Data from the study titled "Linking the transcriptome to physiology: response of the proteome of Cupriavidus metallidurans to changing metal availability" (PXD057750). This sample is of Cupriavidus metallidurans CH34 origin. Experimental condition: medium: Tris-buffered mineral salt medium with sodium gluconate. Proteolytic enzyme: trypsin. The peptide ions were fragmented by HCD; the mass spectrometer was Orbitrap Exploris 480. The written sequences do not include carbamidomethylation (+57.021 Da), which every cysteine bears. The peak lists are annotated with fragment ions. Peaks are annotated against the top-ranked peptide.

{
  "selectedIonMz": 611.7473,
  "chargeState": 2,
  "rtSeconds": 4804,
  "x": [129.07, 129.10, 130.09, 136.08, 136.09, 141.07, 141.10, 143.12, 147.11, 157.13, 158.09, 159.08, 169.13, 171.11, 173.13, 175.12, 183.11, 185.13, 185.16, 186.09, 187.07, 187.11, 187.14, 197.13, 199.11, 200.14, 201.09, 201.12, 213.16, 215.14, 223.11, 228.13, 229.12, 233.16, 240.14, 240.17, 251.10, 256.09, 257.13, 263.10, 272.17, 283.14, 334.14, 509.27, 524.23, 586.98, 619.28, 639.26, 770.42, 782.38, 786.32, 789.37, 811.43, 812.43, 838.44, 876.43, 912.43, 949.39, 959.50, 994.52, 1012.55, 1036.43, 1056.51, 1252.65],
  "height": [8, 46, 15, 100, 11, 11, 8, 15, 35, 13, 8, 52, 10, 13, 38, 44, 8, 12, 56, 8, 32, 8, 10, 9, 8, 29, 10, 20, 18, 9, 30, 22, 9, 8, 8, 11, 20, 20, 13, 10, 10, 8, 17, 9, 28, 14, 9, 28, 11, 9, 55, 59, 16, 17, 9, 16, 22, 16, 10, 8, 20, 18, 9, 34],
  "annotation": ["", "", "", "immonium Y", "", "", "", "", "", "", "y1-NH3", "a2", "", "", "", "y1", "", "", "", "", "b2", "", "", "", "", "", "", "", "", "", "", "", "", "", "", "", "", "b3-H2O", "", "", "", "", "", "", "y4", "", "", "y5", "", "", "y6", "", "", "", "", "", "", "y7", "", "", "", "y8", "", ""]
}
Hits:
#1 DASYFDMMSR [very strong, 99%]
Mods: none
Monoisotopic mass: 1221.4794 Da
Precursor mass error: +0.5 ppm
Explained intensity: 32%
From protein: DUF1254 domain-containing protein (Rmet_4999, Q1LDB5)
Protein positions: 257-266
Neutral mass: 1221.480 Da
Order taken from the database: D1-A2, M7-S9